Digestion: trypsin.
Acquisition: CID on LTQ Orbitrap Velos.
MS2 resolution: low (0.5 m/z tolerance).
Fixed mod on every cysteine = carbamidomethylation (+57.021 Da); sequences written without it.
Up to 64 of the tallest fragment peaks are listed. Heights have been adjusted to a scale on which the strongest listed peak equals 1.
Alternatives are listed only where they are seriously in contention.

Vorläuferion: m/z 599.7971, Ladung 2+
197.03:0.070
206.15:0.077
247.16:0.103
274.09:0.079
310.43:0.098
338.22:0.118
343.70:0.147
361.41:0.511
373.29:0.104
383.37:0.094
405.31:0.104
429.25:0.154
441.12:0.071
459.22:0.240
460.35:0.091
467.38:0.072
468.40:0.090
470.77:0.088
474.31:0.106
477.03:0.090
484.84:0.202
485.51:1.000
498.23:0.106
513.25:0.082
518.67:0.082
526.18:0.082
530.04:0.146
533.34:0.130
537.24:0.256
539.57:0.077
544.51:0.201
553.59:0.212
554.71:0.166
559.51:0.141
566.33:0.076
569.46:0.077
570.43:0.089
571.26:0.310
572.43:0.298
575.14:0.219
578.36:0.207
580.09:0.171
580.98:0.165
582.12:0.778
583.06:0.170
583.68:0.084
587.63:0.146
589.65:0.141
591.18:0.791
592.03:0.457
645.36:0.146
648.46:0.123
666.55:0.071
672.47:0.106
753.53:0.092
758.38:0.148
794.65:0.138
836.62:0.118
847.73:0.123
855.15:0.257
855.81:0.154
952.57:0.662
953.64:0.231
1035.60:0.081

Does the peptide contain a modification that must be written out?
No modification to report.

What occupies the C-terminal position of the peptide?
Arginine, i.e. R.

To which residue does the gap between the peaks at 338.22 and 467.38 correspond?
The distance between the peaks is 129.16, which fits the residue mass of glutamate (E), 129.04.

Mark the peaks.
247.16  b2
338.22  y2
405.31  b4
467.38  y3
477.03  y9(2+)
533.34  b5
591.18  prec-H2O(2+)
666.55  y6
952.57  y9
953.64  y9 iso1

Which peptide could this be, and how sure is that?
FVSAQAGAEYR (0.95)

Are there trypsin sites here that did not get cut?
No missed sites.

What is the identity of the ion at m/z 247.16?
The peak at m/z 247.16 belongs to b2, i.e. the first 2 residues (FV), charge 1+.

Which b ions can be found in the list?
b2, b4 and b5.

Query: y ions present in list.
y2, y3, y6 and y9.